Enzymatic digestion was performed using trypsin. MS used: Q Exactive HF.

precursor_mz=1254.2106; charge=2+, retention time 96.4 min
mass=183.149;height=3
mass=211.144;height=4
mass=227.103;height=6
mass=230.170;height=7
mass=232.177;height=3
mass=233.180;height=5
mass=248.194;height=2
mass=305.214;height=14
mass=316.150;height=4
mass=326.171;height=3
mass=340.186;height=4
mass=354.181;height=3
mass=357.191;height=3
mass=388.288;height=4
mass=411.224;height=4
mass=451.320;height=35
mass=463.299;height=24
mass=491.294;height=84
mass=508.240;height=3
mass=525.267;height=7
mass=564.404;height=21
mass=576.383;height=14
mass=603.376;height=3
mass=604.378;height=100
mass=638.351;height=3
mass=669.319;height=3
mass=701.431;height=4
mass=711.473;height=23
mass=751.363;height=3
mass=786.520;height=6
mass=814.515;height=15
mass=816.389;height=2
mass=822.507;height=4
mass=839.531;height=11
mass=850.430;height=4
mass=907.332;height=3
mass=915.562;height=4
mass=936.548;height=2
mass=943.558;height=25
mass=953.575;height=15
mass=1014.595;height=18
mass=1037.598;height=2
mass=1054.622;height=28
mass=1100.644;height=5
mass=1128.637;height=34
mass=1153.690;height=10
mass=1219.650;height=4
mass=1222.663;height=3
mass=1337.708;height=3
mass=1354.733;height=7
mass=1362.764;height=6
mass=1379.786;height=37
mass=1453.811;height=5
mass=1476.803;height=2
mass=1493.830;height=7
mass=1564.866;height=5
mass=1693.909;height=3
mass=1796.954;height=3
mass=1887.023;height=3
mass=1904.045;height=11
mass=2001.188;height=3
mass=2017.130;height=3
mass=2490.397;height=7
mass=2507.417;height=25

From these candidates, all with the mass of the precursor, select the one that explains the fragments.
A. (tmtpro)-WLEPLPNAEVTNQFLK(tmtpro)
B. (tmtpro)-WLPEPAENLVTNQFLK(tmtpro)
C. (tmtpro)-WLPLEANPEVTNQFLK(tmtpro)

Answer: C

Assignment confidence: 99%
Explained peaks:
- y1, 451.320
- y2, 564.404
- y3, 711.473
- y4, 839.531
- y5, 953.575
- y6, 1054.622
- y7, 1153.690
- y9, 1379.786
- y10, 1493.830
- y11, 1564.866
- y12, 1693.909
- y14, 1904.045
- y15, 2017.130
- b1, 491.294
- b2, 604.378
- b3, 701.431
- b4, 814.515
- b5, 943.558
- b6, 1014.595
- b7, 1128.637
- b9, 1354.733
- b10, 1453.811
- b13, 1796.954
- y4-NH3, 822.507
- y5-NH3, 936.548
- y6-NH3, 1037.598
- y9-NH3, 1362.764
- y10-NH3, 1476.803
- y14-NH3, 1887.023
- b9-NH3, 1337.708
- a1, 463.299
- a2, 576.383
- a4, 786.520
- a5, 915.562
- a7, 1100.644
- precursor, 2507.417
- int LP-CO, 183.149
- int LP, 211.144
- int PE, 227.103
- int PEV, 326.171
- int PLE, 340.186
- int PLEA, 411.224
- int PLEAN, 525.267
- int PEVTNQ, 669.319
- intact tag, 305.214